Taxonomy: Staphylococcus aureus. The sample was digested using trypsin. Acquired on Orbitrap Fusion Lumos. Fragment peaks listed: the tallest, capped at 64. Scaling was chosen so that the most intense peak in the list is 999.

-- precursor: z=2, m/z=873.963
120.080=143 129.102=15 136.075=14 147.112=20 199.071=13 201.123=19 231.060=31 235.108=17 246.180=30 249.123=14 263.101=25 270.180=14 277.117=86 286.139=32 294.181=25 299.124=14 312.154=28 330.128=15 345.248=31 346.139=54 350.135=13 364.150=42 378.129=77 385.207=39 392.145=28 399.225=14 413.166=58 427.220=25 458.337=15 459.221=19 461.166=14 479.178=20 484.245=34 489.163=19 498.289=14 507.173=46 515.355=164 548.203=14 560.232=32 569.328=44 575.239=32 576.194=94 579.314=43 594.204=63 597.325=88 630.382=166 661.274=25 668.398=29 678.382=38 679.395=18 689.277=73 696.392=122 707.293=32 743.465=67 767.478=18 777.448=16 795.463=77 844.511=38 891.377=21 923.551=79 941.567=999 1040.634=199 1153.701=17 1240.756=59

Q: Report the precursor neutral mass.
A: Mass (neutral) 1745.911 Da, computed as (m/z − 1.00728) × 2.

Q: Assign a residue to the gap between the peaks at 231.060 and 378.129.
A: Difference 147.069, in line with phenylalanine (F) (residue mass 147.068).

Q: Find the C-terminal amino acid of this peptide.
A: The residue is lysine (K).

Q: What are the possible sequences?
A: DDFESLVPTLN[Deamidated]GIVVK
Confidence in the match: almost certain, 99%
Close rivals: nothing close

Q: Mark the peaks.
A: 120.08 = imm. F | 129.10 = y1-18 | 147.11 = y1 | 201.12 = int(SL) | 231.06 = b2 | 235.11 = int(DF-28) | 246.18 = y2 | 249.12 = int(FE-28) | 263.10 = int(DF) | 270.18 = int(GIV) | 277.12 = int(FE) | 286.14 = int(LN[Deamidated]G) | 345.25 = y3 | 346.14 = int(FES-18) | 350.14 = a3 | 364.15 = int(FES) | 378.13 = b3 | 385.21 = int(N[Deamidated]GIV) | 392.15 = int(DFE) | 399.23 = int(LN[Deamidated]GI) | 427.22 = int(PTLN[Deamidated]) | 458.34 = y4 | 479.18 = a4 | 489.16 = b4-18 | 507.17 = b4 | 515.36 = y5 | 576.19 = b5-18 | 594.20 = b5 | 597.33 = int(PTLN[Deamidated]GI) | 630.38 = y6 | 689.28 = b6-18 | 707.29 = b6 | 743.47 = y7 | 844.51 = y8 | 923.55 = y9-18 | 941.57 = y9 | 1040.63 = y10 | 1153.70 = y11 | 1240.76 = y12